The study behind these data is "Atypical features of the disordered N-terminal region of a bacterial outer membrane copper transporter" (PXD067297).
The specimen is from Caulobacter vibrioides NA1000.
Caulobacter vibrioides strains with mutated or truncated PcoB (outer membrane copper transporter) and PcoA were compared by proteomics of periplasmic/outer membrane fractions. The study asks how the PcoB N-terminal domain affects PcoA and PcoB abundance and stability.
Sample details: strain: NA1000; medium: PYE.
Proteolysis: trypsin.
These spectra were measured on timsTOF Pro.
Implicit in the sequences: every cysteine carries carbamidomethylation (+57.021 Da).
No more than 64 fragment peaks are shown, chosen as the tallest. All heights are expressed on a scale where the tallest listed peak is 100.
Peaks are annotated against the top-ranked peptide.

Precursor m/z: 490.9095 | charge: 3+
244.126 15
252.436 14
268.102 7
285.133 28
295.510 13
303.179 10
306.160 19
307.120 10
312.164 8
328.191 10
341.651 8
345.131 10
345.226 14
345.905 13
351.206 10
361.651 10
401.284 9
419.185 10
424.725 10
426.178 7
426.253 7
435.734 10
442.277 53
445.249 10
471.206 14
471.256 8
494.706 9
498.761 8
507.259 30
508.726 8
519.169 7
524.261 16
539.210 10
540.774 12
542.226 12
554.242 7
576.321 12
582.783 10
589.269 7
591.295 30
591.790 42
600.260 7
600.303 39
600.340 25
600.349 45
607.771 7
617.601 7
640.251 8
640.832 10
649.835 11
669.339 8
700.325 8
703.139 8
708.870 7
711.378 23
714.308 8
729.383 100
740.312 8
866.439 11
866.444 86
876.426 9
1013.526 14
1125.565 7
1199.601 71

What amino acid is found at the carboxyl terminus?
R, that is, arginine.

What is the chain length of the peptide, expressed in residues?
Residue count: 13.

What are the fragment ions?
* 345.226 = y3+ +IGR
* 442.277 = y4+ +P
* 600.349 = y6+ +GT
* 729.383 = y7+ +E
* 866.444 = y8+ +H
* 1013.526 = y9+ +F
* 507.259 = y9++
* 1199.601 = y10+ +W
* 600.303 = y10++
* 649.835 = y11++ +V
* 711.378 = y7-H2O+
* 424.725 = y8-H2O++
* 591.295 = y10-H2O++
* 591.790 = y10-NH3++
* 640.832 = y11-H2O++
* 669.339 = y12-H2O++
* 244.126 = a3+
* 285.133 = internal FH
* 600.260 = internal WFHE

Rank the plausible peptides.
1. DGVWFHEGTPIGR (99%)

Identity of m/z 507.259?
m/z: 507.259 | Ion: y9++ | Description: the last 9 residues (FHEGTPIGR), charge 2+